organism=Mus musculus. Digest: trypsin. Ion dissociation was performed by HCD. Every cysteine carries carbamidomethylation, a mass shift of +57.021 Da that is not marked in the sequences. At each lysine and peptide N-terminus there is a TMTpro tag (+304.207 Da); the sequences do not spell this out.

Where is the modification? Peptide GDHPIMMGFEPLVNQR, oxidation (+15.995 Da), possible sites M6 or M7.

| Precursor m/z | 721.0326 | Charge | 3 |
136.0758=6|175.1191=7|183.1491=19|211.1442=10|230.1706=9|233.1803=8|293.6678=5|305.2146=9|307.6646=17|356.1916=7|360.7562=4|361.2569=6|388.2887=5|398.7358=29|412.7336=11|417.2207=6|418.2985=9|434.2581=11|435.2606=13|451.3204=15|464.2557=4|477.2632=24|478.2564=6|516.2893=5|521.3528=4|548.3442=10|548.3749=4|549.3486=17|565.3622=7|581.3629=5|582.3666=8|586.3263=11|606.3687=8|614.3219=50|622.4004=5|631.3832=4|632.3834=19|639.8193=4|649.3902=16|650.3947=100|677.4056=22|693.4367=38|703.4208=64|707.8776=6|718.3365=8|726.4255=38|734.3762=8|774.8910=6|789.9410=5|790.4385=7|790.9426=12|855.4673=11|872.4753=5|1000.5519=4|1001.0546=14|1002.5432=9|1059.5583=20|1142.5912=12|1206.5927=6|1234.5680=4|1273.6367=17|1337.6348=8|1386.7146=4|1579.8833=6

The modification is located at M7, i.e. GDHPIMM(+15.99)GFEPLVNQR. b6(2+) at 478.2564 and y10 at 1206.5927 can be matched with the modification on M7, but not with it on M6.

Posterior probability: 98%
Assignments:
  175.1191 y1
  417.2207 y3
  516.2893 y4
  726.4255 y6
  855.4673 y7
  1002.5432 y8
  1059.5583 y9
  1206.5927 y10
  1337.6348 y11
  477.2632 b2
  614.3219 b3
  307.6646 b3(2+)
  356.1916 b4(2+)
  412.7336 b5(2+)
  478.2564 b6(2+)
  718.3365 b10(2+)
  1142.5912 y10-64
  1273.6367 y11-64
  1386.7146 y12-64
  586.3263 a3
  305.2146 tag ion